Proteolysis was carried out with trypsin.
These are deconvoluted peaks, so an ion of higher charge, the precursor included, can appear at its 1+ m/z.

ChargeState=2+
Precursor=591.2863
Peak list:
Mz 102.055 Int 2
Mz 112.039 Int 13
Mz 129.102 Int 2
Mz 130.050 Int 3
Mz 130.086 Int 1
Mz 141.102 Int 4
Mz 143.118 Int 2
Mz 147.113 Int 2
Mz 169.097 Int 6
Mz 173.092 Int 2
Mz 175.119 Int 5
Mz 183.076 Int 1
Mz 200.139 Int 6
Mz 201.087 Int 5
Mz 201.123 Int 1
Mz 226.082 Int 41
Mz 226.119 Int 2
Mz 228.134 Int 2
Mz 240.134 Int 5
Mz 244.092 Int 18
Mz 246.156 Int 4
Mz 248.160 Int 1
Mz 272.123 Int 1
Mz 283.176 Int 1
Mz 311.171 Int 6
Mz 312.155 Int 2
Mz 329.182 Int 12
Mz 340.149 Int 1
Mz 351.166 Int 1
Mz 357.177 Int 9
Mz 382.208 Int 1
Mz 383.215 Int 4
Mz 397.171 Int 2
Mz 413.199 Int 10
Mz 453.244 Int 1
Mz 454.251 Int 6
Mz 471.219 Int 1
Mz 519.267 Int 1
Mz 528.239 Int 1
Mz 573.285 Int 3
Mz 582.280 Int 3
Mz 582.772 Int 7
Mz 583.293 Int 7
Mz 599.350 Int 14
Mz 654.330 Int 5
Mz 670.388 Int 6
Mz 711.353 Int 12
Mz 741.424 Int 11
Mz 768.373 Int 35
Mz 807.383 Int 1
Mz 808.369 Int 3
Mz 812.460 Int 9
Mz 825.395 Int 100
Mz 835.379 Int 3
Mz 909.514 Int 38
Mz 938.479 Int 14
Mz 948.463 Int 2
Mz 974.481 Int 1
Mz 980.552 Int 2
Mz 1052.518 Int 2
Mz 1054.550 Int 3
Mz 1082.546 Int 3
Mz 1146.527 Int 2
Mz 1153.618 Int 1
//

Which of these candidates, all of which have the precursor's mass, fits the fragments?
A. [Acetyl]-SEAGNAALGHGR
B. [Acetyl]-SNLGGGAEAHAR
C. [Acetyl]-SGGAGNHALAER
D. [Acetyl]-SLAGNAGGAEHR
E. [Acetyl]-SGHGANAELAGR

Answer B: [Acetyl]-SNLGGGAEAHAR. Count the b and y ions that match: 3 for A, 17 for B, 6 for C, 3 for D and 3 for E.

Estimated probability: 0.99
Fragment matches: a1 102.06; b1 130.05; internal AE-CO 173.09; y1 175.12; internal AE-H2O 183.08; internal NL-CO 200.14; internal AE 201.09; b2-H2O 226.08; internal NL 228.13; b2 244.09; y2 246.16; internal AEA 272.12; a3 329.18; b3-NH3 340.15; b3 357.18; y3 383.22; b4-NH3 397.17; y9^2 413.20; y4 454.25; b5 471.22; b6 528.24; precursor-H2O^2 582.28; precursor-NH3^2 582.77; y5 583.29; y6 654.33; y7 711.35; y8 768.37; y9-H2O 807.38; y9-NH3 808.37; y9 825.40; y10 938.48; y11 1052.52